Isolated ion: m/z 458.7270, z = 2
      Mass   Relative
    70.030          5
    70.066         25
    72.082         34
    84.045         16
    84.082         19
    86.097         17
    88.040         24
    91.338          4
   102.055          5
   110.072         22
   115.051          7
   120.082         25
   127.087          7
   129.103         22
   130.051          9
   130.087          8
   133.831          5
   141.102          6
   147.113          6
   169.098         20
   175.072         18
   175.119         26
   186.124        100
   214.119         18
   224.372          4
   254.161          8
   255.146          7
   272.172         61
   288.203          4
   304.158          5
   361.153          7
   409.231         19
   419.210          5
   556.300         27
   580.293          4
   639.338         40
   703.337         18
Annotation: y1 at 175.12 | y2 at 272.17 | y3 at 409.23 | y4 at 556.30 | y5 at 703.34 | b2 at 214.12 | b3 at 361.15 | y2-H2O at 254.16 | y2-NH3 at 255.15 | y5-CH4SO at 639.34 | a2 at 186.12 | imm(P) at 70.07 | imm(V) at 72.08 | imm(H) at 110.07 | imm(F) at 120.08
Top hit: NVM[Oxidation]FHPR, probability 0.99
Formula: C40H61N13O10S; Monoisotopic mass: 915.4385 Da; Precursor mass error: +1.0 ppm; Organism: Sordaria macrospora; Residues whose order the peaks leave open: N1-V2

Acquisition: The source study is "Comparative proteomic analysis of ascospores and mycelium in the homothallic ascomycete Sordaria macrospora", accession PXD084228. Species of origin: Sordaria macrospora. Sample details: genotype: wild type; medium: SWG medium. Digestion protease: trypsin. For these measurements the instrument was Q Exactive HF and fragmentation was done by HCD.